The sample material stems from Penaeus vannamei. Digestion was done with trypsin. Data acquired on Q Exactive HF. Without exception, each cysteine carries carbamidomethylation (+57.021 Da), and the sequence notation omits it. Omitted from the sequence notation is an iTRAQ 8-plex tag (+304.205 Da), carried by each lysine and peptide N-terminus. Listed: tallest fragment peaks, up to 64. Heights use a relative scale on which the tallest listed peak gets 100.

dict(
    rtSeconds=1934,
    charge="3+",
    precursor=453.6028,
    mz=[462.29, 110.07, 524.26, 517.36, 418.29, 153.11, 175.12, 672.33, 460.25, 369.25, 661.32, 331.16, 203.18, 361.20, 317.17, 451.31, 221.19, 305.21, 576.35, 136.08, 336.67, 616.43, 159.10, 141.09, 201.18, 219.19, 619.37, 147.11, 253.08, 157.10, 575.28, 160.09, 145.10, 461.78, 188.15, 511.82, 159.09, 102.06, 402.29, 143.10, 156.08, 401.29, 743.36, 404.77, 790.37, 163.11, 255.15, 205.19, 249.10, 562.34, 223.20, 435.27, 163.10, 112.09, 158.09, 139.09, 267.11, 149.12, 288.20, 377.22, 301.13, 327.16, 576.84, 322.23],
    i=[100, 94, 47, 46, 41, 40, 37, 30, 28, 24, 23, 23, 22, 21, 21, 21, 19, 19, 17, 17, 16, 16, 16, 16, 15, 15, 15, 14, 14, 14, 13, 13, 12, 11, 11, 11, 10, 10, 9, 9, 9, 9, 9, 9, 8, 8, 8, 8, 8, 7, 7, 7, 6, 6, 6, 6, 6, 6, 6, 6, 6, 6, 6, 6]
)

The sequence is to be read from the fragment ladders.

Converting the precursor at m/z 453.6028 (3+) to neutral mass gives 1357.787 Da.

y series, C-terminal end first, starting from the mass of water plus a proton (19.018):
y1 175.12: +156.10 = R
y(n) 460.25: +285.13 = possibly E + R, or V + W (order not shown)
y(n) 575.28: +115.03 = D
y(n) 672.33: +97.05 = P
y(n) 743.36: +71.03 = A
From the last y ion up to MH+: 615.43 = residues not identified by this step

The b ions, taken from the N-terminus, build up from a proton (1.007):
b1 418.29: +417.28 = L/I with the terminal +304.21
b2 517.36: +99.07 = V
b3 616.43: +99.07 = V

That gives LVVAPD[285.13]R; these steps do not settle the rest. L = Leu or Ile.

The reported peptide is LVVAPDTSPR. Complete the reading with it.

TSP accounts for the 285.13 gap (calc. 285.132).
Peptide mass: 1357.787 Da (calculated).

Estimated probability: 0.99
Fragment ions: b2 at 517.36, b1 at 418.29, y1 at 175.12, y6 at 672.33, y4 at 460.25, y6++ at 336.67, b3 at 616.43, y5 at 575.28, y7 at 743.36, y2-NH3 at 255.15, Imm-R-NH3 at 112.09, y1-NH3 at 158.09